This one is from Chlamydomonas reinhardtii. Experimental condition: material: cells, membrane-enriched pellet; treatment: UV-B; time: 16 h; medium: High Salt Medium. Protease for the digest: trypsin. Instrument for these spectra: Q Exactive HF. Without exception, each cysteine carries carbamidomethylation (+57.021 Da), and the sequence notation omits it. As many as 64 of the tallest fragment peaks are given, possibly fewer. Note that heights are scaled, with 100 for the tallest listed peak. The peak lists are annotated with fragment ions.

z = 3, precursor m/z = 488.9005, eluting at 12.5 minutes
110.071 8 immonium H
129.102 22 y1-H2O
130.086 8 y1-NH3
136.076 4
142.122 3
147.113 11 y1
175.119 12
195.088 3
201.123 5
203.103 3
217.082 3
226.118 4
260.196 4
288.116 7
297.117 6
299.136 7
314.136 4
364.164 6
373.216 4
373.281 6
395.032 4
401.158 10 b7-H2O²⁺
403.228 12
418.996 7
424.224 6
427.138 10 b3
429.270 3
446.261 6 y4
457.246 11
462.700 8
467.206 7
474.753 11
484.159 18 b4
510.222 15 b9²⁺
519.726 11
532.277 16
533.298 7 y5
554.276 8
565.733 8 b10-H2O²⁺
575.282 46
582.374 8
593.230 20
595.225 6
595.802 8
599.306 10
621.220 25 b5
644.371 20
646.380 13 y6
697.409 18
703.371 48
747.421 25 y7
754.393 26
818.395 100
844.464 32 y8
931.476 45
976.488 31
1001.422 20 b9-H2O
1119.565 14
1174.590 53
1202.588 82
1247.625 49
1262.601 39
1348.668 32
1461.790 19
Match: (+27.99)-TCHGHPTLSEAVK
Probability: 80%